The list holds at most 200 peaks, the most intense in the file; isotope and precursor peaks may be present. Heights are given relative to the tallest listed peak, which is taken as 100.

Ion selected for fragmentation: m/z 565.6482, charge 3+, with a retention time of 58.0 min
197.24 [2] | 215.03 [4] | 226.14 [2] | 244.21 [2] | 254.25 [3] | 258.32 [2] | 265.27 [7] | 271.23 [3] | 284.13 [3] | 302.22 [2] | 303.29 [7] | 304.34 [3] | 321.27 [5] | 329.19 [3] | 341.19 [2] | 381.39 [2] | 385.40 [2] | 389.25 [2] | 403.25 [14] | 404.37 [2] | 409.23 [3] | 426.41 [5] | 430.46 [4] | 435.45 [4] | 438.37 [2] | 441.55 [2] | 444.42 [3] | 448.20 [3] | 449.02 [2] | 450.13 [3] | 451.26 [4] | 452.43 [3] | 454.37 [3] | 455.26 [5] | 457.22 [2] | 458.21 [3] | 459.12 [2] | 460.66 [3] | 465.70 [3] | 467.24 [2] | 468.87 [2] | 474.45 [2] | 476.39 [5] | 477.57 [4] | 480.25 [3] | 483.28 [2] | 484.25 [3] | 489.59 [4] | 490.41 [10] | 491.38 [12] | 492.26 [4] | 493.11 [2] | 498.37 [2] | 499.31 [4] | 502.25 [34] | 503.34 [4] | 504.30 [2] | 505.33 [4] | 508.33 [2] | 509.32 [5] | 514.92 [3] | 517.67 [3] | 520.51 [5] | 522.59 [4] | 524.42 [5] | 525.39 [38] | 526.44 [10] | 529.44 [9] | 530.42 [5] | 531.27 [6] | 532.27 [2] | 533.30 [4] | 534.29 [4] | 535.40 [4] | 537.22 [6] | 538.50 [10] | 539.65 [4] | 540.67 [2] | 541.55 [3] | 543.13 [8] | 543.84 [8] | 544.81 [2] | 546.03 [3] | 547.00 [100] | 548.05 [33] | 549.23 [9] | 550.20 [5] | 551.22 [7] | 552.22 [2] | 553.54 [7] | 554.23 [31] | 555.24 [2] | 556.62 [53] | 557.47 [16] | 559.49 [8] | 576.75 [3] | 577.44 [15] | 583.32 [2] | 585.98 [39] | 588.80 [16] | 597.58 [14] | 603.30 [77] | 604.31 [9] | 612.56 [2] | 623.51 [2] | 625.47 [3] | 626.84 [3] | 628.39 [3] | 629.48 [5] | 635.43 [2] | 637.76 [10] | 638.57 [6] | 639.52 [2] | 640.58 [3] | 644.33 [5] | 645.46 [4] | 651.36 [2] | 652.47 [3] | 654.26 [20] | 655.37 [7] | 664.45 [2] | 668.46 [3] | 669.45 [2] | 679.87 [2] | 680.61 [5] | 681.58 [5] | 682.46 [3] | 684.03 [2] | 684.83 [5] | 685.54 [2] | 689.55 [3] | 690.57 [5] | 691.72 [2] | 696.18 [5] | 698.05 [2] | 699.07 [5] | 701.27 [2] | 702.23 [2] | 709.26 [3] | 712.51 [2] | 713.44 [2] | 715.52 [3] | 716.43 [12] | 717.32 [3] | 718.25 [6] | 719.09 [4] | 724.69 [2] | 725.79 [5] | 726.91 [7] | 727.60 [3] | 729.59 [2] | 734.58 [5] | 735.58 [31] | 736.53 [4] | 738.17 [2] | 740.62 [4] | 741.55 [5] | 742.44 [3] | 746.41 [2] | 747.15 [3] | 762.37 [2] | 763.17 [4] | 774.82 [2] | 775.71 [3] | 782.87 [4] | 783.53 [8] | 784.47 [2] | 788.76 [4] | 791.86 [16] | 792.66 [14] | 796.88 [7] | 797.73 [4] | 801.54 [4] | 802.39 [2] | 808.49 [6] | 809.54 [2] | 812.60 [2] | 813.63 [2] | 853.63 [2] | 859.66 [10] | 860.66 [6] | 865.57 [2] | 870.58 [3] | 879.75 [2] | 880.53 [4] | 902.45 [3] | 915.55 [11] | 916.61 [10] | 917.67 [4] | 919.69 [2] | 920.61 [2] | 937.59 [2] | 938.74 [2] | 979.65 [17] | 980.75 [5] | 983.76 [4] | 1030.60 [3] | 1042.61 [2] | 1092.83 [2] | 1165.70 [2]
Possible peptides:
- (cam)-VRLVPGEGNITVNNR (prob. 65%)
Explained peaks: 403.25: y3; 404.37: y3+i; 426.41: b3; 490.41: b9^2; 502.25: y4; 503.34: y4+i; 525.39: b4; 526.44: b4+i; 547.00: b10^2; 585.98: y11^2; 597.58: b11^2; 603.30: y5; 604.31: y5+i; 716.43: y6; 717.32: y6+i; 808.49: b7; 809.54: b7+i; 865.57: b8; 979.65: b9; 980.75: b9+i

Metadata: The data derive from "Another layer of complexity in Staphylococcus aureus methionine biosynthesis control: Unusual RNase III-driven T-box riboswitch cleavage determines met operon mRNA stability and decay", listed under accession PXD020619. Sample organism: Staphylococcus aureus subsp. aureus str. Newman. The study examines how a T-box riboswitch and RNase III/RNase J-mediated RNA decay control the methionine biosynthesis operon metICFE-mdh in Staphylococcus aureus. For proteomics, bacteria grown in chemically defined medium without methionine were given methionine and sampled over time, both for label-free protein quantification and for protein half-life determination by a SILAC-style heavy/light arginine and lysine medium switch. The sample: strain: Newman; material: cells; medium: chemically defined medium without methionine; treatment: methionine addition after methionine deprivation; dose: 10 mM methionine; time: 60 min after methionine addition; method: Orbitrap Elite, label-free. The digestion used trypsin. Fragmentation by CID. Fragments were measured at unit resolution, so match them within 0.5 m/z.